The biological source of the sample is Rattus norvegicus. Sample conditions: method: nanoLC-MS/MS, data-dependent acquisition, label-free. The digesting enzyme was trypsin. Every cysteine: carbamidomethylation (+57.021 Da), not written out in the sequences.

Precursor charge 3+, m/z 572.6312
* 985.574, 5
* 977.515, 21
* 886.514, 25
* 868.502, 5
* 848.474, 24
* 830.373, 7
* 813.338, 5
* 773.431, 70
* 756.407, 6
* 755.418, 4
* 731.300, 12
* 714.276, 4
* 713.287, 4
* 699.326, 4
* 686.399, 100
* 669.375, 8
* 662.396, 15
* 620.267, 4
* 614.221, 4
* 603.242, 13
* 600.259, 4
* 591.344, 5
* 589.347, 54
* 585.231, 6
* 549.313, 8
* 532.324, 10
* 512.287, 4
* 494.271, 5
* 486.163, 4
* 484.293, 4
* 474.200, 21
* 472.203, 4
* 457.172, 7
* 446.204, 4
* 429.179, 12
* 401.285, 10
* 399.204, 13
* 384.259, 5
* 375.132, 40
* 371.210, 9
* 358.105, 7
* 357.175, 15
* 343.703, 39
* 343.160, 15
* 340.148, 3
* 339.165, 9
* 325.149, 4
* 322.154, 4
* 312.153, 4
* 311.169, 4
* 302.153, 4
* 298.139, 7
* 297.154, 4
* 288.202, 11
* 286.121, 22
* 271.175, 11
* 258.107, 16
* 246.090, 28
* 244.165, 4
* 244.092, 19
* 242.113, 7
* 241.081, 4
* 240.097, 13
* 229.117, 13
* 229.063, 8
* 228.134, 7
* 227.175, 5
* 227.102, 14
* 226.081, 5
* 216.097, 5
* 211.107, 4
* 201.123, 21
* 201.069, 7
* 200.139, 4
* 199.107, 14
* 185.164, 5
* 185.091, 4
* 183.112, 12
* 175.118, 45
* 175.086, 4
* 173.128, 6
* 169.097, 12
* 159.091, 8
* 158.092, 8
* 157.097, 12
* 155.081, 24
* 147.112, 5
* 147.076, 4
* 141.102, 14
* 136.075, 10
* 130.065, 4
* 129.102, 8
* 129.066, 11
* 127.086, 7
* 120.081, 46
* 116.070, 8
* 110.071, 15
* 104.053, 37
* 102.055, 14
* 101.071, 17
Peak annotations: 175.118 y1 +R, 288.202 y2 +L, 401.285 y3 +L, 532.324 y4 +M, 589.347 y5 +G, 686.399 y6 +P, 343.703 y6++, 773.431 y7 +S, 886.514 y8 +L, 985.574 y9 +V, 246.090 b2 +MN, 375.132 b3 +E, 474.200 b4 +V, 603.242 b5 +E, 731.300 b6 +Q, 830.373 b7 +V, 158.092 y1-NH3, 271.175 y2-NH3, 384.259 y3-NH3, 669.375 y6-NH3, 755.418 y7-H2O, 756.407 y7-NH3, 868.502 y8-H2O, 484.293 y9-H2O++, 229.063 b2-NH3, 358.105 b3-NH3, 457.172 b4-NH3, 585.231 b5-H2O, 713.287 b6-H2O, 714.276 b6-NH3, 813.338 b7-NH3, 446.204 a4, 127.086 int PG-CO, 155.081 int PG, 157.097 int SP-CO, 173.128 int LS-CO, 183.112 int LS-H2O, 185.091 int SP, 200.139 int QV-CO, 201.123 int LS, 211.107 int EV-H2O, 216.097 int NE-CO, 226.081 int NE-H2O, 227.175 int LL, 228.134 int QV, 229.117 int EV, 240.097 int EQ-H2O, 242.113 int SPG, 244.092 int NE, 258.107 int EQ, 286.121 int PGM, 302.153 int GML, 325.149 int NEV-H2O, 339.165 int VEQ-H2O, 343.160 int NEV, 357.175 int VEQ, 399.204 int PGML, 472.203 int NEVE, 512.287 int PGMLL, 101.071 immonium Q, 102.055 immonium E, 104.053 immonium M
Rank 1: MNEVEQVLSPGMLLR
Posterior probability: 0.99
Modifications: none
Calculated mass: 1714.8746 Da
Precursor mass error: -1.7 ppm
Cleavages seen: 13 of 14
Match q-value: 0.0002
Species: Rattus norvegicus